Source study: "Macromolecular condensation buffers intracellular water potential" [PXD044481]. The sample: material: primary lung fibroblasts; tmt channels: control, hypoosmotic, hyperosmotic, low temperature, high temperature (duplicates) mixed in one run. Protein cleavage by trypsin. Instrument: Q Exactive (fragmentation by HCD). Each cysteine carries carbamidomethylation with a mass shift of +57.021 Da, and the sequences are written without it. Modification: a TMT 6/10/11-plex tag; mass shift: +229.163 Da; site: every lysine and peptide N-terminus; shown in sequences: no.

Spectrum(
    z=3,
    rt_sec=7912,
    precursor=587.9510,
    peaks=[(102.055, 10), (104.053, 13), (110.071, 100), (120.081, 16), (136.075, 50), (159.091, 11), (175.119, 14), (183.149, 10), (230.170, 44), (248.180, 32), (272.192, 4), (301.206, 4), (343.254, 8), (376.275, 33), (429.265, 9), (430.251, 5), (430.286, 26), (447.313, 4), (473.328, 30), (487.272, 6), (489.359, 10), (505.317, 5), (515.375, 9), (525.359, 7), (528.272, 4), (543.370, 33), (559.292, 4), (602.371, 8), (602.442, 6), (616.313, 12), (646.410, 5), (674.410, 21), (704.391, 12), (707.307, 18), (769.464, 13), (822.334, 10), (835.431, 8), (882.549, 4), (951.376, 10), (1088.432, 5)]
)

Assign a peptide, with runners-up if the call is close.
* ISIMHEDWCWR, probability 0.99

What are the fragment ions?
ion	m/z
y1	175.12
y4	707.31
y5	822.33
y6	951.38
y7	1088.43
b1	343.25
b2	430.29
b3	543.37
b4	674.41
b7^2	528.27
b3-18	525.36
a3	515.38
a4	646.41
imm. E	102.06
imm. M	104.05
imm. H	110.07
imm. W	159.09
tag ion	230.17

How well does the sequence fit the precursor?
Theoretical m/z = 587.9516, thus error = -1.0 ppm.

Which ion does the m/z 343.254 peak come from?
The peak at m/z 343.254 is b1: the first residue (I), charge 1+.

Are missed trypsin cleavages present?
It has none.

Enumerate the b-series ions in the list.
b1, b2, b3, b4 and b7.